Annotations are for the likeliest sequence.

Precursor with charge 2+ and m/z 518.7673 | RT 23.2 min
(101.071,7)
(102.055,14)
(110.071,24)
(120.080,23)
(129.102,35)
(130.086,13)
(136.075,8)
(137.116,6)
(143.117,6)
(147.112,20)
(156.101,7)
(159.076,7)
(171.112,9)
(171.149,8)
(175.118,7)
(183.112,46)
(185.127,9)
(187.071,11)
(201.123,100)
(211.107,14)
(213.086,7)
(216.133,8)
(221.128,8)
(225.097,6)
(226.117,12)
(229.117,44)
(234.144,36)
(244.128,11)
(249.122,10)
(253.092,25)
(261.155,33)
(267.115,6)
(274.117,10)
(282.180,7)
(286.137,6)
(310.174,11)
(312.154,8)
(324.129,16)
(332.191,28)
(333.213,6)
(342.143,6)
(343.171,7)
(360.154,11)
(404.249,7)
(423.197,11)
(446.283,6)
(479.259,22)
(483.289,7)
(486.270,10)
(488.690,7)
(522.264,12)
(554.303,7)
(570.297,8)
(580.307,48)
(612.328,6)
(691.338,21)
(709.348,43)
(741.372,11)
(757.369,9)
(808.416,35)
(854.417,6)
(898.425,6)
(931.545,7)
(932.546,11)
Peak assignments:
147.112  y1
261.155  y2
332.191  y3
479.259  y4
580.307  y5
709.348  y6
808.416  y7
229.117  b2
129.102  y1-H2O
130.086  y1-NH3
244.128  y2-NH3
691.338  y6-H2O
211.107  b2-H2O
310.174  b3-H2O
102.055  a1
201.123  a2
221.128  int. TF-CO
249.122  int. TF
120.080  imm(F)
Matches:
* EVVETFANK, 99%
PTMs: none
Calculated monoisotopic mass: 1035.5237 Da
Measured neutral mass: 1035.520 Da

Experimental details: The sample was obtained from Homo sapiens. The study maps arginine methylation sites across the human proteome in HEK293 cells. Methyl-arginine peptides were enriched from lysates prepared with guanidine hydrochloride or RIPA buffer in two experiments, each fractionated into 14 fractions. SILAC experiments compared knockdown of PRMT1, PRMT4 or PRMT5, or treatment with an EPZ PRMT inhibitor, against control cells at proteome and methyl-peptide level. Sample details: strain: HEK293; material: cells; extract: total proteome; method: SILAC labelling; fraction: 10. The protease here was trypsin. The fragmentation method was HCD.